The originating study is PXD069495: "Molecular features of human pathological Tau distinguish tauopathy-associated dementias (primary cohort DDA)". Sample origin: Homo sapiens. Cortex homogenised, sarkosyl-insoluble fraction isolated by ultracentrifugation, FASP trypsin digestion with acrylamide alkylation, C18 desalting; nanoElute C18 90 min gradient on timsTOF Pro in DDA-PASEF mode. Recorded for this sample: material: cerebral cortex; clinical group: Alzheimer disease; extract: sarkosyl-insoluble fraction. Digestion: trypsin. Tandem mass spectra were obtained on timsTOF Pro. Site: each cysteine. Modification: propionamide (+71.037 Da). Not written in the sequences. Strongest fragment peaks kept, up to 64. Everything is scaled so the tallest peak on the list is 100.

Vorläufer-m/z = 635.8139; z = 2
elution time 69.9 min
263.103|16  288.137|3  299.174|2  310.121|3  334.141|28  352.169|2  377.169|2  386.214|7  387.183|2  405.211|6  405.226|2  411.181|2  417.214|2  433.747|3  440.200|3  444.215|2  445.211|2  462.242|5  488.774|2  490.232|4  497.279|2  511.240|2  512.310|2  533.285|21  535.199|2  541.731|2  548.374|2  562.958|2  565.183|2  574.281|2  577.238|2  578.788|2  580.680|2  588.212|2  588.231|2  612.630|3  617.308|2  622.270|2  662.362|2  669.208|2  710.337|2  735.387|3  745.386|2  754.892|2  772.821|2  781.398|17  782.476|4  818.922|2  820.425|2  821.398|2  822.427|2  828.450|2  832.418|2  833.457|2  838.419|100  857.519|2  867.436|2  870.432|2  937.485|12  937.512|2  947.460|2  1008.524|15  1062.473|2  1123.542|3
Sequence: FDAVGFTFPNR, high, 99%
PTMs: none | Elemental formula: C60H83N15O16 | Precursor error: -0.8 ppm | Share of listed intensity explained: 67% | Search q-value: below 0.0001 | Source protein: Neurochondrin (NCDN, Q9UBB6) | Location: 77-87 | Organism: Homo sapiens | Neutral mass: 1269.613 Da | Order not fixed by the main ion series: F6-T7, P9-R11
Peak labels:
386.214: y3
533.285: y4
781.398: y6
838.419: y7
937.485: y8
1008.524: y9
1123.542: y10
263.103: b2
334.141: b3
490.232: b5
617.308: y5-NH3
821.398: y7-NH3
405.211: internal VGFT